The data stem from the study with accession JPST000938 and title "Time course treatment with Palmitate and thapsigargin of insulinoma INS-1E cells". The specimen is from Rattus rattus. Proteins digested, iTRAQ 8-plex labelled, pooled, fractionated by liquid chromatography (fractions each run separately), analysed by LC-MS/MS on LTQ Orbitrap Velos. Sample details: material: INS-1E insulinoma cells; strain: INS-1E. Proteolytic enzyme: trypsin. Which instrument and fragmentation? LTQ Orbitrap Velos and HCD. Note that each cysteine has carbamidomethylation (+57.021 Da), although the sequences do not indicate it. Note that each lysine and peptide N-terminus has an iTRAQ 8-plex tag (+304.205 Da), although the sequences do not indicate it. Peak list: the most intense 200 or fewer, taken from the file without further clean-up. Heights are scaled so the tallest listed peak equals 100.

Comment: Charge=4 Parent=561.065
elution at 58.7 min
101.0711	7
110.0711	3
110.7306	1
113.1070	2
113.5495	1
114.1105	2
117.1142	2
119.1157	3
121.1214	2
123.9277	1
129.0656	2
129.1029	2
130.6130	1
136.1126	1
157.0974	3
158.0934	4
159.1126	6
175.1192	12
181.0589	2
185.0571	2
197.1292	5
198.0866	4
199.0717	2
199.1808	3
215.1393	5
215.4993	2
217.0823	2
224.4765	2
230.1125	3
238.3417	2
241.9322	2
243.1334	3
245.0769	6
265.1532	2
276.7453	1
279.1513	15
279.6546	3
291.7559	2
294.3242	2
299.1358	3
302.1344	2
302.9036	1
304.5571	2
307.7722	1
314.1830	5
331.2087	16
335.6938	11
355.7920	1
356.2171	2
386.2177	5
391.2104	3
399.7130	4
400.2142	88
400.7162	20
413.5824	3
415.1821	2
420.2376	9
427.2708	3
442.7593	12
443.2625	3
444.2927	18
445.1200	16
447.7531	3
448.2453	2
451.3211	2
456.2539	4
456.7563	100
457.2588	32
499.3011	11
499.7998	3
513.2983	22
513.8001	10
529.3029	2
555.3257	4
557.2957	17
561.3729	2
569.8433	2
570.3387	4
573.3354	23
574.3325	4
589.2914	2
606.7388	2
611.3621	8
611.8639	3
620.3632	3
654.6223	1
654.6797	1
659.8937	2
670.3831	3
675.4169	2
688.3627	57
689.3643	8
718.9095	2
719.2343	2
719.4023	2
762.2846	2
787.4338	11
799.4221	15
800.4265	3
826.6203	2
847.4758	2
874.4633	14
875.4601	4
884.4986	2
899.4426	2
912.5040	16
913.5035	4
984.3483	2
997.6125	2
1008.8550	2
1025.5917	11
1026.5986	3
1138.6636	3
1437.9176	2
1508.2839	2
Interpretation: DHLELILTQSVDEIGVR 99%
Modifications: only the fixed ones | Calculated monoisotopic mass: 2240.2319 Da | Backbone bonds with an ion: 15 of 16 | Precursor neutral mass: 2240.231 Da
Peak labels: 101.0711 Q immonium, 110.0711 H immonium, 113.1070 tag reporter, 114.1105 tag reporter, 117.1142 tag reporter, 119.1157 tag reporter, 121.1214 tag reporter, 129.1029 int GV-CO, 157.0974 int GV, 158.0934 y1-NH3, 175.1192 y1, 197.1292 int LT-H2O, 215.1393 int LT, 217.0823 int DE-CO, 230.1125 int TQ, 243.1334 int LE, 245.0769 int DE, 279.1513 b2^2, 279.6546 b2^2 iso1, 302.1344 int SVD, 314.1830 y3-NH3, 331.2087 y3, 335.6938 b3^2, 356.2171 int LEL, 391.2104 b4-H2O^2, 400.2142 b4^2, 400.7162 b4^2 iso1, 415.1821 int DEIG, 420.2376 b1, 427.2708 y4-NH3, 444.2927 y4, 447.7531 b5-H2O^2, 456.2539 y16^4, 456.7563 b5^2, 457.2588 b5^2 iso1, 513.2983 b6^2, 513.8001 b6^2 iso1, 529.3029 a2, 555.3257 y5-H2O, 557.2957 b2, 569.8433 b7^2, 573.3354 y5, 574.3325 y5 iso1, 611.3621 b8-H2O^2, 611.8639 b8-H2O^2 iso1, 620.3632 b8^2, 670.3831 b3, 688.3627 y6, 689.3643 y6 iso1, 718.9095 b10-H2O^2, 719.4023 b10-NH3^2, 787.4338 y7, 799.4221 b4, 800.4265 b4 iso1, 874.4633 y8, 875.4601 y8 iso1, 912.5040 b5, 913.5035 b5 iso1, 1025.5917 b6, 1026.5986 b6 iso1, 1138.6636 b7